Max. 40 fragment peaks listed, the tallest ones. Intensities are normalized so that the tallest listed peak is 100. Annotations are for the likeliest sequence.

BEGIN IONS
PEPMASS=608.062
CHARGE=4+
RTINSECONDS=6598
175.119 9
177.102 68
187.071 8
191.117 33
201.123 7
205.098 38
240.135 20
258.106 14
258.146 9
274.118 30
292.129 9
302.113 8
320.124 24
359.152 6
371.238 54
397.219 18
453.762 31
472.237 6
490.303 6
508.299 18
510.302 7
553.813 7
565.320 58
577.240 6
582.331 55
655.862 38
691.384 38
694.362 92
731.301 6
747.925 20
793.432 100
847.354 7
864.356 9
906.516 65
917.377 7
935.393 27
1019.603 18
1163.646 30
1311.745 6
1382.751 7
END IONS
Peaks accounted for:
| m/z | ion |
|---|---|
| 175.119 | y(1) |
| 177.102 | a(2) |
| 187.071 | GE internal |
| 201.123 | SL internal |
| 205.098 | b(2) |
| 240.135 | GSL-H2O internal |
| 258.106 | GEA internal |
| 258.146 | GSL internal |
| 292.129 | a(3) |
| 302.113 | b(3)-H2O |
| 320.124 | b(3) |
| 371.238 | y(3) |
| 397.219 | y(7)^2+ |
| 453.762 | y(8)^2+ |
| 508.299 | y(4) |
| 510.302 | y(9)^2+ |
| 565.320 | y(5) |
| 577.240 | b(5) |
| 582.331 | y(11)^2+ |
| 655.862 | y(12)^2+ |
| 691.384 | y(13)^2+ |
| 694.362 | y(6) |
| 747.925 | y(14)^2+ |
| 793.432 | y(7) |
| 864.356 | b(8) |
| 906.516 | y(8) |
| 917.377 | b(9)-H2O |
| 935.393 | b(9) |
| 1019.603 | y(9) |
| 1163.646 | y(11) |
Peptide call: GFDWATGEALAFGSLLVEGHPVR (prob. 99%)
Elemental formula: C112H165N29O32
Theoretical neutral mass: 2428.2175 Da
Stretches of unproven order: G1-F2, W4-A5, T6-E8, G13-S14, P21-V22

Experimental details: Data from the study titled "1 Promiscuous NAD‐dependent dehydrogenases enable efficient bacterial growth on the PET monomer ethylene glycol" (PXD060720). Taxonomy: Paracoccus denitrificans SD1. Conditions of this sample: material: cells. Protease for the digest: trypsin. Acquisition: HCD on Orbitrap Exploris 480.